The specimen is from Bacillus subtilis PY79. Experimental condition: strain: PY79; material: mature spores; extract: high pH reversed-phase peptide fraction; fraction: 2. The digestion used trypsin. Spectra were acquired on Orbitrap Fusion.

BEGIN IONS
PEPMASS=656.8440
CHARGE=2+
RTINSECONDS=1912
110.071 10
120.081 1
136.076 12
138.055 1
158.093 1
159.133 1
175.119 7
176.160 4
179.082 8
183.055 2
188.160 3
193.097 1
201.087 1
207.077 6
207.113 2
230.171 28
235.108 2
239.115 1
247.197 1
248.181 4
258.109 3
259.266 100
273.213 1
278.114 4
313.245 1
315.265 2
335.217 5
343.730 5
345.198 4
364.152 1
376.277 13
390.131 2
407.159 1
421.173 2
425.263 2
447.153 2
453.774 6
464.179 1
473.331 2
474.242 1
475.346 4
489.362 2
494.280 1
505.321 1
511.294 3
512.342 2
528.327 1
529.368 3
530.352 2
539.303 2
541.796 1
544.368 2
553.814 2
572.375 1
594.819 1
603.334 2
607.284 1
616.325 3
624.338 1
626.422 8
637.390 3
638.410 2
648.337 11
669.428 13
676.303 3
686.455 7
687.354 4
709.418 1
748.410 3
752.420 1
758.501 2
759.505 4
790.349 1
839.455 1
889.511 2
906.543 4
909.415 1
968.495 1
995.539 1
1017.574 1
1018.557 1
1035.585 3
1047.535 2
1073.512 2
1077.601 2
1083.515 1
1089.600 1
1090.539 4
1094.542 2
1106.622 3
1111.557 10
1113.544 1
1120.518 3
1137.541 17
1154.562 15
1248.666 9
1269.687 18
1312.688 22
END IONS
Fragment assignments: y1 +K[+229.1629] 376.277; y4 +GGF 637.390; y5 +D 752.420; y6 +S 839.455; y7 +E 968.495; b1 +[+229.1629]-D 345.198; b2 +E 474.242; b4 +SD 676.303; b6 +GG 790.349; p-17(2+) 648.337; p 1312.688; imm. F 120.081; cleaved tag 230.171
Matches:
* [+229.1629]-DESDGGFK[+229.1629] [very likely]
PTMs: a TMT 6/10/11-plex tag on the N-terminus and a TMT 6/10/11-plex tag on K8
Elemental formula: C51[13C]8H91N11[15N]2O20
Matched intensity: 19%
Bond coverage: 6 of 7
From protein: Organic hydroperoxide resistance protein OhrB (ohrB, P80242)
Location: 84-91